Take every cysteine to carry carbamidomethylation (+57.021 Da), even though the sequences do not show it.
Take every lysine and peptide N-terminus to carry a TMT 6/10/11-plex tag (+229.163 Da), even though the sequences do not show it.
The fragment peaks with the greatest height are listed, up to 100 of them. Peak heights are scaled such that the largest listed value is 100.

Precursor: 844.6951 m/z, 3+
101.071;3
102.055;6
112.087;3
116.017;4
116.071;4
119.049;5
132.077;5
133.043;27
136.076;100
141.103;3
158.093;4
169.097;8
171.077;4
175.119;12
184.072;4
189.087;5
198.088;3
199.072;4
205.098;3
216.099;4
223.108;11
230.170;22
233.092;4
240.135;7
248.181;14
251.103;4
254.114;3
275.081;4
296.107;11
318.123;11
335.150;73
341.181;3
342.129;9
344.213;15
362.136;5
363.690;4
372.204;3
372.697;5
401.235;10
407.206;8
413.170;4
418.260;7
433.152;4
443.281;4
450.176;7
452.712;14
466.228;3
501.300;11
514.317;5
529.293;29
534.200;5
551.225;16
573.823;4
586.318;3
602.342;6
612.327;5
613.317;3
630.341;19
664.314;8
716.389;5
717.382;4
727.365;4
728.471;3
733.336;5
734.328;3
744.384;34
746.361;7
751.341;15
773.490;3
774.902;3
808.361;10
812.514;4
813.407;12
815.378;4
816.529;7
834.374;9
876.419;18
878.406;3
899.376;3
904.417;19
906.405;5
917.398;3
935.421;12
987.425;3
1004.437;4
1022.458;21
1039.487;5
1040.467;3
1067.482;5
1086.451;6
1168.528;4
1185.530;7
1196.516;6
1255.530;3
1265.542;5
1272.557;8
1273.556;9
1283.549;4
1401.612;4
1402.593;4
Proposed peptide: NGQTNCYQ(+0.98)SYSTM(+15.99)SITDCR
Conf.: 0.98
Other possibilities: nothing close
Monoisotopic mass: 2531.0566 Da
Precursor error: +2.7 ppm
Explained intensity: 70%
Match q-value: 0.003
Protein: Ribonuclease pancreatic (RNASE1, P61823)
Protein's organism: Bos taurus
Order taken from the database: S11-M13
Fragment assignments:
ion	m/z
y1	175.119
y2	335.150
y3	450.176
y4	551.225
y5	664.314
y6	751.341
y9	1086.451
b1	344.213
b2	401.235
b3	529.293
b4	630.341
b5	744.384
b6	904.417
b7	1067.482
b8	1196.516
b9	1283.549
y1-NH3	158.093
y2-NH3	318.123
y3-NH3	433.152
y4-NH3	534.200
y6-H2O	733.336
y7-CH4SO	834.374
y8-CH4SO	935.421
y9-CH4SO	1022.458
y11-CH4SO	1272.557
b4-H2O	612.327
b4-NH3	613.317
b9-H2O	1265.542
a3	501.300
a4	602.342
a5	716.389
a6	876.419
a7	1039.487
a8	1168.528
internal ST-H2O	171.077
internal ST	189.087
internal TN-H2O	198.088
internal TN	216.099
internal SY-CO	223.108
internal SY-H2O	233.092
internal SY	251.103
internal NC	275.081
imm(Q)	101.071
imm(R-NH3)	112.087
imm(C(cam))	133.043
imm(Y)	136.076
tag ion	230.170
y11-CH4SO isotope	1273.556

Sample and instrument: The analysed material came from Mus musculus. Recorded for this sample: strain: C3H/10T1/2; material: cell lysate; extract: 4xS1m aptamer RNA pulldown, RNase A eluate. The protease used was trypsin. Recorded with HCD fragmentation (instrument: LTQ Orbitrap Elite).